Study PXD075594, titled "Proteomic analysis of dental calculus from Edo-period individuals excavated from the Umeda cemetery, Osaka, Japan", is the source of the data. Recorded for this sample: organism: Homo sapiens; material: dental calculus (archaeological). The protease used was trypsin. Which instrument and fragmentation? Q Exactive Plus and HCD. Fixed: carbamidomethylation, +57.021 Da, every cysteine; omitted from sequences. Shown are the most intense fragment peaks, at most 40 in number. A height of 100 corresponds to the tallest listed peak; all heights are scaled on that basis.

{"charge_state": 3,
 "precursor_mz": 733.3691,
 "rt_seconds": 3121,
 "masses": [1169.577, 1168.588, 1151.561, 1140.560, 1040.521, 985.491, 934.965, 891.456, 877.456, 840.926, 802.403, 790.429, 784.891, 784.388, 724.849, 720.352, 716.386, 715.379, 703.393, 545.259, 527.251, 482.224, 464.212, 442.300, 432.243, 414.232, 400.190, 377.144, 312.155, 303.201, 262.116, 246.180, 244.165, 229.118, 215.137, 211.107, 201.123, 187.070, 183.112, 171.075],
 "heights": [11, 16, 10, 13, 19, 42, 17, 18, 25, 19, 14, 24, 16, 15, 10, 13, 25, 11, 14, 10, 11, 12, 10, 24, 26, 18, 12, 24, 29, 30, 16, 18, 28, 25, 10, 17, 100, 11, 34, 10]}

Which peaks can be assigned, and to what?
187.07 internal Q[Deamidated]G, 201.12 a2, 211.11 b2-H2O, 215.14 internal TI, 229.12 b2, 246.18 y2, 303.20 y3, 312.16 b3-H2O, 400.19 internal QRD, 414.23 y4-H2O, 432.24 y4, 703.39 y7, 720.35 y13^2, 784.39 y14^2, 784.89 y14^2 13C, 790.43 y8, 840.93 y15^2, 877.46 y9, 891.46 y16^2, 934.97 y17^2, 985.49 y18^2, 1040.52 y10, 1140.56 b10-H2O, 1151.56 y11-NH3, 1168.59 y11

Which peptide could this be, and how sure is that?
EVTSTIQRDQYSSGTIQ[Deamidated]GVK (firm, 99%)

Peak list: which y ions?
y2, y3, y4, y7, y8, y9, y10, y11, y13, y14, y15, y16, y17 and y18.